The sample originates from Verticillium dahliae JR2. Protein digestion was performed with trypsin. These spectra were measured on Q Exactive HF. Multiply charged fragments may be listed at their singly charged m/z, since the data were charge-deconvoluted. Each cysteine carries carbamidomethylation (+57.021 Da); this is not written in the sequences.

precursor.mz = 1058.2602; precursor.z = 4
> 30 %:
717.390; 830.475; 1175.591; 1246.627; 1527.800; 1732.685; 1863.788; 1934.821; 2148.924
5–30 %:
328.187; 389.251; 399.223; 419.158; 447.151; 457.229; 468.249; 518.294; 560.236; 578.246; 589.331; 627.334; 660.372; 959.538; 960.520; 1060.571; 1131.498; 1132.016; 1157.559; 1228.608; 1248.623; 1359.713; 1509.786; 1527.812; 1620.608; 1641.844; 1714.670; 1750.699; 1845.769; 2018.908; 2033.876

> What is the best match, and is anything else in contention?
EGDYICECVHETGSLIAVDLVEVNPALADTEIGAAETIR
Probability: 99%

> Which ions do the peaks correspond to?
328.187 (int VDL); 389.251 (y3); 399.223 (int IAVD); 447.151 (b4-18); 457.229 (int DLVE); 468.249 (int PALAD); 518.294 (y4); 560.236 (b5-18); 578.246 (b5); 589.331 (y5); 660.372 (y6); 717.390 (y7); 830.475 (y8); 1060.571 (y10); 1131.498 (b20^2); 1175.591 (y11); 1228.608 (y12-18); 1246.627 (y12); 1359.713 (y13); 1509.786 (y15-18); 1527.800 (y15); 1641.844 (y16); 1732.685 (b15-18); 1750.699 (b15); 1845.769 (b16-18); 1863.788 (b16); 1934.821 (b17); 2148.924 (b19)

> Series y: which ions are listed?
y3, y4, y5, y6, y7, y8, y10, y11, y12, y13, y15 and y16.